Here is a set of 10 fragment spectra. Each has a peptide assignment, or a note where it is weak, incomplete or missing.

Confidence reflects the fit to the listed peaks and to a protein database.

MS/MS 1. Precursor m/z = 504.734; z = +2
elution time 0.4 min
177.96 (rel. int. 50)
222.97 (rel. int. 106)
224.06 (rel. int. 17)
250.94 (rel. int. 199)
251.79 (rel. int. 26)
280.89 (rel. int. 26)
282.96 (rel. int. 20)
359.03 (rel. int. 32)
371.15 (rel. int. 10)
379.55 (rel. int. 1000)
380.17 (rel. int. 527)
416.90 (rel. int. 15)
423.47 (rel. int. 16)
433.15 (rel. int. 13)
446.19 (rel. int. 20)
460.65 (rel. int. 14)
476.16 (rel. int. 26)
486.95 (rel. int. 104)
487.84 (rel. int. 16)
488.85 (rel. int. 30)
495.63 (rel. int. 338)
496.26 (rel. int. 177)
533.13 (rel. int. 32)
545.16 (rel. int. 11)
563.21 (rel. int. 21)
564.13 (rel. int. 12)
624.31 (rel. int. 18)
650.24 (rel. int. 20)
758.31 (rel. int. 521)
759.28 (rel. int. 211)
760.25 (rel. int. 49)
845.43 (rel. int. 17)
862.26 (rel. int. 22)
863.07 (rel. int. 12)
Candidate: YSPQSSPDK (secure, 99%)
Chemical formula: C43H65N11O17; Intensity explained: 69%; Bond coverage: 5 of 8; Protein: Apolipoprotein B-100 (APOB, P04114); Cleavage: one end was not made by the enzyme
Matched peaks: 222.97 (a2); 250.94 (b2); 359.03 (y3); 379.55 (y7^2+); 446.19 (y4); 476.16 (b4); 495.63 (p-H2O^2+); 533.13 (y5); 545.16 (b5-H2O); 563.21 (b5); 650.24 (b6); 758.31 (y7); 759.28 (y7 iso1); 862.26 (b8); 863.07 (b8 iso1)

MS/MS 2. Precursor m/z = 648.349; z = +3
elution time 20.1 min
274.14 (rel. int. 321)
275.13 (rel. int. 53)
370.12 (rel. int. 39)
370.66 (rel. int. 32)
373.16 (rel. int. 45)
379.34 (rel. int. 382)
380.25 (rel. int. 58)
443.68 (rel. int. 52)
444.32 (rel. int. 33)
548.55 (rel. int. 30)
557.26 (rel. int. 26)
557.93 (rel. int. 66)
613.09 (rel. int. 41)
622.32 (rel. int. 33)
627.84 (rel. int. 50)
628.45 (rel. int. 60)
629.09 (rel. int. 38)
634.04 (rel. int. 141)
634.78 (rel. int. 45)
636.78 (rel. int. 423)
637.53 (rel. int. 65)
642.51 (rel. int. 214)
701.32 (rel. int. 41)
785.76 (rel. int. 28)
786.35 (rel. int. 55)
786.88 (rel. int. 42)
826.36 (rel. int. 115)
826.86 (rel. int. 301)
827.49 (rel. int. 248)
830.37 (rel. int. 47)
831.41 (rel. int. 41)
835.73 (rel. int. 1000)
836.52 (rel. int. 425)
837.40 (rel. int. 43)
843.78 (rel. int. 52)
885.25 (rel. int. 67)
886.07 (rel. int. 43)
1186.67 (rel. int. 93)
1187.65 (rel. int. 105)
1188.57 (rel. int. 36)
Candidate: unidentified

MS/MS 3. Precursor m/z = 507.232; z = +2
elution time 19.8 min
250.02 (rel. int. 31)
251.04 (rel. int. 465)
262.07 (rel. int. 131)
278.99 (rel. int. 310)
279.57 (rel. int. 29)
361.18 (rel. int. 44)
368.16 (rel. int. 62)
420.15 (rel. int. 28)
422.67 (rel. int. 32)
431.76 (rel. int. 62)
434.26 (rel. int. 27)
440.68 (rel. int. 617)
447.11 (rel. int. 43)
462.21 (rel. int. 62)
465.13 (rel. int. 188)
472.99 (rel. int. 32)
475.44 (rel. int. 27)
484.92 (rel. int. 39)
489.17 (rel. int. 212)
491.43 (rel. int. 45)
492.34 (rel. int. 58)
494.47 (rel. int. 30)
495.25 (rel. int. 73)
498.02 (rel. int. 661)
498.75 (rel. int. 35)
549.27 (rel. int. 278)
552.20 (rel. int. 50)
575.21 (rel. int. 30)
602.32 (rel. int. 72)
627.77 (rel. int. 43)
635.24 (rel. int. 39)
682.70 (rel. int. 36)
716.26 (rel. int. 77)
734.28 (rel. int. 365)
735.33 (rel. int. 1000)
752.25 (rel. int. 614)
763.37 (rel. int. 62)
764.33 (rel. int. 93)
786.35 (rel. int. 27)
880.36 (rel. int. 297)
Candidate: DYWSTVKD (secure, 99%)
Chemical formula: C46H64N10O16; Intensity explained: 81%; Bond coverage: 6 of 7; Protein: Apolipoprotein C-III (APOC3, P02656); Cleavage: one end was not made by the enzyme
Matched peaks: 251.04 (a2); 262.07 (y2); 278.99 (b2); 361.18 (y3); 368.16 (y6^2+); 440.68 (b7^2+ or y7-H2O^2+); 447.11 (b3-H2O); 462.21 (y4); 465.13 (b3); 498.02 (p-H2O^2+); 549.27 (y5); 552.20 (b4); 635.24 (b5-H2O); 734.28 (b6-H2O); 735.33 (y6); 752.25 (b6); 880.36 (b7)

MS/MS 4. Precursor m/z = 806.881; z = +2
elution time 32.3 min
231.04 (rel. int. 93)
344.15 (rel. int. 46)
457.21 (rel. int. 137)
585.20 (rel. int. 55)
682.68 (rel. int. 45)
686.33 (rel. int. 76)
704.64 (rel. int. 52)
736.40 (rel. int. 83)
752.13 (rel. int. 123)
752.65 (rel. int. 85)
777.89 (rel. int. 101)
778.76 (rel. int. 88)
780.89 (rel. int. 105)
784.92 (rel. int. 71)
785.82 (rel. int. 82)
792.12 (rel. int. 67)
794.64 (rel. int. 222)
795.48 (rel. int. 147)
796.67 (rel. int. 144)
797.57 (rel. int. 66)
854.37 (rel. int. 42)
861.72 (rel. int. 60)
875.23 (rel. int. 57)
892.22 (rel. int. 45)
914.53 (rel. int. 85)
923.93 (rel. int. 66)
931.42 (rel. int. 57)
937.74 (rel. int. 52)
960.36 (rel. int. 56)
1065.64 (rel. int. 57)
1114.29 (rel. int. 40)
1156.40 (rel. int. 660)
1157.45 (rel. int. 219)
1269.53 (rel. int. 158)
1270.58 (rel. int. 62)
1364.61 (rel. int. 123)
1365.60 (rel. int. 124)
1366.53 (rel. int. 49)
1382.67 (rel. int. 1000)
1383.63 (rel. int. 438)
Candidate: TLEIPGNSDPNMIPD (probable, 85%)
Chemical formula: C68H109N17O26S; Intensity explained: 58%; Bond coverage: 3 of 14; Cleavage: one end was not made by the enzyme
Matched peaks: 231.04 (y2); 457.21 (b4); 686.33 (y6); 1156.40 (y11); 1157.45 (y11 iso1); 1269.53 (y12 or b12); 1364.61 (b13-H2O); 1365.60 (b13-NH3); 1366.53 (b13-NH3 iso1); 1382.67 (b13); 1383.63 (b13 iso1)

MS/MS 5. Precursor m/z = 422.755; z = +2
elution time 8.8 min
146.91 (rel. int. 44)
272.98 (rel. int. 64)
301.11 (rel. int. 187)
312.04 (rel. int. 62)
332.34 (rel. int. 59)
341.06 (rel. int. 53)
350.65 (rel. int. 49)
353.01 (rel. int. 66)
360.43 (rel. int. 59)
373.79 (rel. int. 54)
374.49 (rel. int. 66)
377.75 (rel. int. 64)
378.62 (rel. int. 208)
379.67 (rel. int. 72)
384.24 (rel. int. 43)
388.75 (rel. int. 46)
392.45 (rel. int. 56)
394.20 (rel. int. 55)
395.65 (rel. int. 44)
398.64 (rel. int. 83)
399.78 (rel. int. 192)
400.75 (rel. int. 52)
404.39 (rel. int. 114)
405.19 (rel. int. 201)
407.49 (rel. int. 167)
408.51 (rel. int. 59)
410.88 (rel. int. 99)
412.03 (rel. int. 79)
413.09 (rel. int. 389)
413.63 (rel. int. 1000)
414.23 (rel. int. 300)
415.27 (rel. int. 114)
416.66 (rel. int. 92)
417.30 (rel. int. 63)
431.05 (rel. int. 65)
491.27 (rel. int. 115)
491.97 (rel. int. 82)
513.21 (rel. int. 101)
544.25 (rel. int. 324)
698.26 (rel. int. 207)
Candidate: YHLVGKK (probable, 95%)
Chemical formula: C40H65N11O9; Intensity explained: 37%; Bond coverage: 3 of 6; Protein: C4b-binding protein beta chain (C4BPB, P20851); Cleavage: one end was not made by the enzyme
Matched peaks: 146.91 (y1); 301.11 (b2); 332.34 (y3); 413.63 (p-H2O^2+); 513.21 (b4); 544.25 (y5); 698.26 (b6)

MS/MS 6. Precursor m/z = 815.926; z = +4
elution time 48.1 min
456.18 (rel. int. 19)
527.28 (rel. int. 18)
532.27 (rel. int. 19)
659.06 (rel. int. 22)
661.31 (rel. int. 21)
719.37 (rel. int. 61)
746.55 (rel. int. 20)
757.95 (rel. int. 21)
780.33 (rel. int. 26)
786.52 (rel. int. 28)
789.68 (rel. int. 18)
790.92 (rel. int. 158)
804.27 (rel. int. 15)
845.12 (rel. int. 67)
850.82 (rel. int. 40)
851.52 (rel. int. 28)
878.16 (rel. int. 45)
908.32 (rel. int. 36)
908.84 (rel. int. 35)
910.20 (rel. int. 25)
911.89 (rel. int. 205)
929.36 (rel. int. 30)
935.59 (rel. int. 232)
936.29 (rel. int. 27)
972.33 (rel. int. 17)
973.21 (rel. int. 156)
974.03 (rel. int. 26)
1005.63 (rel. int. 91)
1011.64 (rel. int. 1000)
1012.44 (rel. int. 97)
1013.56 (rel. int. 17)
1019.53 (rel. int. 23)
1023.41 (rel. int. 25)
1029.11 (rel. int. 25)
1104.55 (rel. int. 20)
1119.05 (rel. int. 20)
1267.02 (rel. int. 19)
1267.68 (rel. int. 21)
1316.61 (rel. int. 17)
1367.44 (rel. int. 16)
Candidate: ELLLNLIEYLCKNFGTDPEVTDLVHNTR picked at isotope +1 (uncertain, 55%)
Matched peaks: 527.28 (y4); 780.33 (b13^2+); 845.12 (b14-H2O^2+); 850.82 (y15^2+); 908.32 (y16^2+)

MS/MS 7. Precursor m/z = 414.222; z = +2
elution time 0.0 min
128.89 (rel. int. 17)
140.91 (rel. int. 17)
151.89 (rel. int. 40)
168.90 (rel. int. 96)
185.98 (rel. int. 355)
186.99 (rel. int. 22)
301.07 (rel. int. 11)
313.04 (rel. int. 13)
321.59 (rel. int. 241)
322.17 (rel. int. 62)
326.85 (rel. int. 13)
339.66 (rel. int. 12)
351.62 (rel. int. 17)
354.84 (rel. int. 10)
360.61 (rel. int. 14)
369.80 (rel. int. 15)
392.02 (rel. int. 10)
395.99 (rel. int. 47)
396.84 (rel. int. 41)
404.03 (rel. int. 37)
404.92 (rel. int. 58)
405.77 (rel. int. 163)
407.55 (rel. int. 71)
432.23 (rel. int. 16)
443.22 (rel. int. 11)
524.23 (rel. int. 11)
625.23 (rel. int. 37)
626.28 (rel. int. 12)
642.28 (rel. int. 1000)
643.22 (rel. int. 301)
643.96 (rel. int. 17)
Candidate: GQPLQER (probable, 85%)
Chemical formula: C34H58N12O12; Intensity explained: 73%; Bond coverage: 2 of 6; Protein: Apolipoprotein E (APOE, P02649); Cleavage: one end was not made by the enzyme
Matched peaks: 168.90 (b2-NH3); 185.98 (b2); 321.59 (y5^2+); 395.99 (b4); 642.28 (y5); 643.22 (y5 iso1)

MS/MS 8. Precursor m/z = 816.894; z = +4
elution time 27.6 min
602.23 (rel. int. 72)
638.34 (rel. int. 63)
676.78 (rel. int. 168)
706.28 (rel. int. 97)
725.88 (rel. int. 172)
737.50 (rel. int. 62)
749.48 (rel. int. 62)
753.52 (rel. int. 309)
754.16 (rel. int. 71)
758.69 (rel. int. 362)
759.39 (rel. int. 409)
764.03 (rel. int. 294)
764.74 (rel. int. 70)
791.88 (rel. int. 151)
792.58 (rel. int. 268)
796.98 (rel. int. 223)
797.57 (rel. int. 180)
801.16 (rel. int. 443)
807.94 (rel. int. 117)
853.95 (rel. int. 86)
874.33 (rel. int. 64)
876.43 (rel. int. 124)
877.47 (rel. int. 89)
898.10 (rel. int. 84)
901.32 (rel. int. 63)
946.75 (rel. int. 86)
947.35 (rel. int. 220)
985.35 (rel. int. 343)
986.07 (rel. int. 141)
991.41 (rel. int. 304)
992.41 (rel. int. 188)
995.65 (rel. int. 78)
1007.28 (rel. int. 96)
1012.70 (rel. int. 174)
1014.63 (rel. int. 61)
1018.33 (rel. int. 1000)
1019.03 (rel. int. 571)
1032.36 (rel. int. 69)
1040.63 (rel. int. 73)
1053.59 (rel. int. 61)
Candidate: VLVDHFGYTKDDKHEQDM[+15.9949]VN[+0.9840]GIMLSVEK (probable, 90%)
Chemical formula: C142H222N36O48S2; Intensity explained: 41%; Bond coverage: 8 of 27; Protein: Apolipoprotein B-100 (APOB, P04114)
Matched peaks: 676.78 (y12^2+ or b17^3+); 706.28 (y6); 725.88 (b18^3+); 758.69 (b19^3+); 853.95 (b22^3+); 876.43 (y8); 877.47 (y8 iso1); 985.35 (y25^3+); 991.41 (y9); 992.41 (y9 iso1); 995.65 (y17^2+); 1018.33 (y26^3+); 1032.36 (b9)

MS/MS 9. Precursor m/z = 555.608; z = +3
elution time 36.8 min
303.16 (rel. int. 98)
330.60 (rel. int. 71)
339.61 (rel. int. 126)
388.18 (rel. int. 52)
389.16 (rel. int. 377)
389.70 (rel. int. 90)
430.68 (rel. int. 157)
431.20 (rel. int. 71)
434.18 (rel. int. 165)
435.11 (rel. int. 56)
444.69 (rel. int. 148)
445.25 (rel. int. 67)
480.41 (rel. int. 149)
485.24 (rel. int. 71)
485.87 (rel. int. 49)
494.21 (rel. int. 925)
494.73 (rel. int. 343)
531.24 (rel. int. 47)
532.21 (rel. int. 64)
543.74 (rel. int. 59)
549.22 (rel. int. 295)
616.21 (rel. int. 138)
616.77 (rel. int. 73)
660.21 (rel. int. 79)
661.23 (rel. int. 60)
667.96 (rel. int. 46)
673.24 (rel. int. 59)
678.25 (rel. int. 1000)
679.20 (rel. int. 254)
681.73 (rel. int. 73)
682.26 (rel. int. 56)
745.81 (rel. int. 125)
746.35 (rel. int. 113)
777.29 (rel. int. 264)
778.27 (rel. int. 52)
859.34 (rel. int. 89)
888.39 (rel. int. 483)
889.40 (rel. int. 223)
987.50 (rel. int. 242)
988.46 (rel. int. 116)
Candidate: KSWFEPLVEDMQR (secure, 99%)
Chemical formula: C75H113N19O22S; Intensity explained: 69%; Bond coverage: 5 of 12; Protein: Apolipoprotein E (APOE, P02649); Cleavage: one end was not made by the enzyme
Matched peaks: 303.16 (y2); 339.61 (b5^2+ or y5^2+); 388.18 (b6^2+); 389.16 (y6^2+); 434.18 (y3); 435.11 (y3 iso1); 444.69 (b7^2+); 494.21 (y8^2+ or b8^2+); 549.22 (y4 or b4); 616.21 (b10^2+); 678.25 (y5 or b5); 681.73 (b11^2+); 745.81 (b12^2+); 777.29 (y6); 778.27 (y6 iso1); 888.39 (b7); 889.40 (b7 iso1); 987.50 (y8 or b8)

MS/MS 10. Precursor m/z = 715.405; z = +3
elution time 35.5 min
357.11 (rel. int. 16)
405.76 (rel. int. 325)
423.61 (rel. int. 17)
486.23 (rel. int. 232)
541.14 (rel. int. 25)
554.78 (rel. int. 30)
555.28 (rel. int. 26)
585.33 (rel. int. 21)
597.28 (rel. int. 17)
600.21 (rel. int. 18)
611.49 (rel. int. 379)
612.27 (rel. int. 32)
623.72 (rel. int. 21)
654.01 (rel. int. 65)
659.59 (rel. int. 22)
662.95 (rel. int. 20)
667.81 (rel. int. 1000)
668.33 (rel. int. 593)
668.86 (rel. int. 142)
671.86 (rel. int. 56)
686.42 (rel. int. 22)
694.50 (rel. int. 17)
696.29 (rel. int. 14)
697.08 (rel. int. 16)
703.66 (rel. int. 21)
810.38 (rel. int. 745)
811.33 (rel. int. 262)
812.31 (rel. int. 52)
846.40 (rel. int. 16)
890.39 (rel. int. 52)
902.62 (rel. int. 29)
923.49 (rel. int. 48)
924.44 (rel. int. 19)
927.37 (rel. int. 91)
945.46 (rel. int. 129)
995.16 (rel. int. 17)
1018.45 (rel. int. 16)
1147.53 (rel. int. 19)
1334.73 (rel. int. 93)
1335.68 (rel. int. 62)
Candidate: GVALHRPDVYLLPPAREQL (probable, 90%)
Chemical formula: C98H158N28O26; Intensity explained: 68%; Bond coverage: 7 of 18; Cleavage: one end was not made by the enzyme
Matched peaks: 405.76 (y7^2+); 554.78 (b10^2+); 611.49 (b11^2+); 667.81 (b12^2+); 671.86 (b18^3+); 810.38 (y7); 811.33 (y7 iso1); 846.40 (b8); 902.62 (y15^2+); 923.49 (y8); 924.44 (y8 iso1); 927.37 (b9-H2O); 945.46 (b9); 1334.73 (b12); 1335.68 (b12 iso1)

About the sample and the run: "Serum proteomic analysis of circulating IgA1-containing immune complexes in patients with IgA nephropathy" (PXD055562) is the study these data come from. Organism: Homo sapiens. Protein cleavage by trypsin. Data acquired on LTQ Orbitrap Velos. The fragment scans are low resolution (about ±0.5 m/z).